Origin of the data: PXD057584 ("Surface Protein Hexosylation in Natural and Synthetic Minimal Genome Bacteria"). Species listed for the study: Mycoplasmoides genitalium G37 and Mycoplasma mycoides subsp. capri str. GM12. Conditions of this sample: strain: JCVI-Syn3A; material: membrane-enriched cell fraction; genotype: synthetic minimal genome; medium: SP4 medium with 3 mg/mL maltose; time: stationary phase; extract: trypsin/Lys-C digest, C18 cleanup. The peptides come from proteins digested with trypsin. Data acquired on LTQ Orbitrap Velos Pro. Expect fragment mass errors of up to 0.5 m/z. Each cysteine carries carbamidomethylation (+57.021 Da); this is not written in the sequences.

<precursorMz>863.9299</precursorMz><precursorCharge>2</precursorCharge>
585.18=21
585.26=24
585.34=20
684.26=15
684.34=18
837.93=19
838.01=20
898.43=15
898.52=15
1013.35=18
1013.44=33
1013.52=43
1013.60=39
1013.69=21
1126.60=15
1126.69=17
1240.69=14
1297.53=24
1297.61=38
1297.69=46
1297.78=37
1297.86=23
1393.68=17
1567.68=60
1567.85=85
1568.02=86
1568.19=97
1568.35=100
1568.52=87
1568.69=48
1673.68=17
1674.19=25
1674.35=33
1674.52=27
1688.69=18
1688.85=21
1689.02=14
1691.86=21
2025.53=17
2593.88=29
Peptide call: SNDIGNLDTIVSTYSK, good, 90%
PTMs: none | Chemical formula: C73H119N19O29 | Error: +1.8 ppm | Bond coverage: 7 of 15 | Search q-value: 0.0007 | Protein: FtsX-like permease family protein (TS59_0785, A0AAE2EI67) | Precursor neutral mass: 1725.845 Da
Ion assignments: 585.26 is y5 | 684.34 is y6 | 898.52 is y8 | 1013.52 is y9 | 1126.69 is y10 | 1240.69 is y11 | 1297.69 is y12 | 1393.68 is y13-NH3